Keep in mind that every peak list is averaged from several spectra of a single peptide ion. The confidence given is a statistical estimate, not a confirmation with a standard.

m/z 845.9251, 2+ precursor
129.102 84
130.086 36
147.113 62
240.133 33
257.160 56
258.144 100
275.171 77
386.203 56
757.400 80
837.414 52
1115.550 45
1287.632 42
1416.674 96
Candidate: RQLMLDETQTAEQK, high, 90%
Molecular formula: C69H119N21O26S
Calculated mass: 1689.8356 Da
Share of listed intensity explained: 96%
Bonds covered: 5 of 13
Explained peaks:
129.102	y1-H2O
130.086	y1-NH3
147.113	y1
257.160	y2-H2O
258.144	y2-NH3
275.171	y2
386.203	y3-H2O
757.400	b6
837.414	p-NH3++
1115.550	b9
1287.632	b11
1416.674	b12

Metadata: Material from Escherichia coli was analysed. The technique used to fragment the peptides was HCD.